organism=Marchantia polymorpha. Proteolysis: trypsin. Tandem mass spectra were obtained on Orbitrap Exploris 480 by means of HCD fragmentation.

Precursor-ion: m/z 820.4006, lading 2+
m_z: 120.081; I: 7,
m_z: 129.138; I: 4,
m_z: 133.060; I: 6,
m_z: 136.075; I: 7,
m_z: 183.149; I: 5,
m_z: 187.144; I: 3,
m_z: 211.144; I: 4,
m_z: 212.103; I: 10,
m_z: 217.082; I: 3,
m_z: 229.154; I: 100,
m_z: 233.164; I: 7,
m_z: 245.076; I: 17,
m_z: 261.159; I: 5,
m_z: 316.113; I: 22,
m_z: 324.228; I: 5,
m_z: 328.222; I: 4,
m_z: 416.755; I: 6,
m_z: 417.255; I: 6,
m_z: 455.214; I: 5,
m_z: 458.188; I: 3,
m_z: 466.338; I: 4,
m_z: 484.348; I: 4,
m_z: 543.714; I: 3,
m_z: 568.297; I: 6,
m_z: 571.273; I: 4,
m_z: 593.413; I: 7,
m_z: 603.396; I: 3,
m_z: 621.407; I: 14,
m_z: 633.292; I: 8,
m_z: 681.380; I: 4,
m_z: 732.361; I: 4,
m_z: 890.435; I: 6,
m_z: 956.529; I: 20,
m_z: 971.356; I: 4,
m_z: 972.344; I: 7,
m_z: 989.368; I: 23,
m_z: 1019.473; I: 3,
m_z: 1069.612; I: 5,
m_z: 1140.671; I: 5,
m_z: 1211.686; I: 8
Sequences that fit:
1. VTEEDEDGNPLLVPL 60%
2. another sequence or form 40%
Peak annotations: y2-H2O (211.144), y2 (229.154), internal-PLL (324.228), y3 (328.222), b9-H2O (971.356), b9-NH3 (972.344), b9 (989.368)